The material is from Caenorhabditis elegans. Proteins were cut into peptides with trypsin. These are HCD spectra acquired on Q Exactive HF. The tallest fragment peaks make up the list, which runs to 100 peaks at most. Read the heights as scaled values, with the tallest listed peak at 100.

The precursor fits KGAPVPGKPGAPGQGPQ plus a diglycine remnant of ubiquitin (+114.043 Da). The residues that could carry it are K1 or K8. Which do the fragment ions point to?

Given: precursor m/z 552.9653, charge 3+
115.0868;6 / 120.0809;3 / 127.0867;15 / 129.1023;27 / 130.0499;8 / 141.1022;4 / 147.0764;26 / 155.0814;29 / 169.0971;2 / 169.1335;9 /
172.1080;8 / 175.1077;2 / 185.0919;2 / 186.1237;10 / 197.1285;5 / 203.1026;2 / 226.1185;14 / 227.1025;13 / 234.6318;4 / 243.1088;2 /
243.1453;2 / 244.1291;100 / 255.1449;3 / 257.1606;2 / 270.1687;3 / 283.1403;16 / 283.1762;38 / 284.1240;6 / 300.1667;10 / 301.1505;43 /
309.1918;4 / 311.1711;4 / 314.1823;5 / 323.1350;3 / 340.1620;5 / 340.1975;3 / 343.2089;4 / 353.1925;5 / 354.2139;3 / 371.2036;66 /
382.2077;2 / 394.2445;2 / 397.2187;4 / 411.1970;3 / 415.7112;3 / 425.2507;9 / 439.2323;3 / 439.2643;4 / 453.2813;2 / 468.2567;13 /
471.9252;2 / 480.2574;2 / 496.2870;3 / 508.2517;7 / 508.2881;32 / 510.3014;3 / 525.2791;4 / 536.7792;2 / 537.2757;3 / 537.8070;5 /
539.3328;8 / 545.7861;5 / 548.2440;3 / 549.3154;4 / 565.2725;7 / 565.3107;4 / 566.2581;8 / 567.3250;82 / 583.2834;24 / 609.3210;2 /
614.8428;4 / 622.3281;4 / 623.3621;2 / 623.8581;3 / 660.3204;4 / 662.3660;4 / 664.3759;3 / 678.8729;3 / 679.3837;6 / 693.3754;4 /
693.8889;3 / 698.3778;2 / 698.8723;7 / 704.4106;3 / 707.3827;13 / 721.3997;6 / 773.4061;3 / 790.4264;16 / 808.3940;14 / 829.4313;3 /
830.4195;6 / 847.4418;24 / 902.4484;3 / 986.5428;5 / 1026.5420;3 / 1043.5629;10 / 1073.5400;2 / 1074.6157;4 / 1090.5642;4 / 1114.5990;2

Modification at K1 explains b3 at 371.2036, b4 at 468.2567 and b5 at 567.3250; modification at K8 does not. It sits on K1: K(+114.04)GAPVPGKPGAPGQGPQ.

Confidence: confident
Ion assignments:
mz,ion
127.09,internal-PG-CO
130.05,y1-NH3
141.10,internal-AP-CO
147.08,y1
155.08,internal-PG
169.10,internal-AP
169.13,internal-PV-CO
186.12,internal-GK
197.13,internal-PV
226.12,b4-NH3^2+
227.10,y2-NH3
234.63,b4^2+
243.11,internal-GQG
244.13,y2
283.14,b2-NH3
283.18,internal-PGK
284.12,y3-NH3
300.17,b2
301.15,y3
340.16,internal-PGQG
340.20,internal-GKPG
343.21,a3
353.19,b3-H2O
354.21,internal-KPGA
371.20,b3
411.20,y4-H2O
425.25,b8^2+
468.26,b4
508.25,internal-PGAPGQ
508.29,internal-PGKPGA
537.28,y12-NH3^2+
537.81,b11^2+
539.33,a5
545.79,y12^2+
549.32,b5-H2O
566.26,y6-NH3
567.33,b5
583.28,y6
614.84,b13^2+
664.38,b6
678.87,b14^2+
698.38,b15-H2O^2+
698.87,b15-NH3^2+
707.38,b15^2+
721.40,b7
808.39,y9
986.54,b10-NH3
1073.54,y12-NH3
1090.56,y12